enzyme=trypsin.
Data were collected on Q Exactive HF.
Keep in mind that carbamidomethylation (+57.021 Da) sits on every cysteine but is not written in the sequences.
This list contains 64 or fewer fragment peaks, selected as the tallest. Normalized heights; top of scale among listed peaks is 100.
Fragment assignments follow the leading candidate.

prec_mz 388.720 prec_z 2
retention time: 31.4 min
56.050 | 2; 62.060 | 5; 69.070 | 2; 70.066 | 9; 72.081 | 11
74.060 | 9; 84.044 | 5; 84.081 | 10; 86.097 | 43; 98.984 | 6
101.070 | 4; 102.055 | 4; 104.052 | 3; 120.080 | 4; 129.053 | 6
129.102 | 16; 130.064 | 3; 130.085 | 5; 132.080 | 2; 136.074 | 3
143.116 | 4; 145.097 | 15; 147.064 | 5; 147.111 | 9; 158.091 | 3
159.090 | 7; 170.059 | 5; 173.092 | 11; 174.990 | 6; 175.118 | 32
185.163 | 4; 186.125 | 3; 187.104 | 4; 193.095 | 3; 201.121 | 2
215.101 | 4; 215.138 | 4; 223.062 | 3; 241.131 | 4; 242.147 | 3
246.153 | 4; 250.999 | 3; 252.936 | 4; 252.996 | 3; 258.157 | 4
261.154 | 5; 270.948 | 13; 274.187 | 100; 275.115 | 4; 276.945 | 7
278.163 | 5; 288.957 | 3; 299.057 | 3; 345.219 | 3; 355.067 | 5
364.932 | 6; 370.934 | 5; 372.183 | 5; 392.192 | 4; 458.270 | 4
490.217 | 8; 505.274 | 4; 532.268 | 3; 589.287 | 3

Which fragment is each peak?
72.08: Imm-V
74.06: a1
84.08: Imm-K-NH3
86.10: Imm-L/I
104.05: Imm-M
129.10: y1-H2O
130.09: y1-NH3
145.10: a2
147.11: y1
173.09: b2
261.15: y2
392.19: y3
505.27: y4

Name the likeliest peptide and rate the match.
1. TAVLMNK (0.90)
2. TVAMINK (0.05)

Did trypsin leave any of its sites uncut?
None present.

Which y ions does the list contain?
y1, y2, y3 and y4.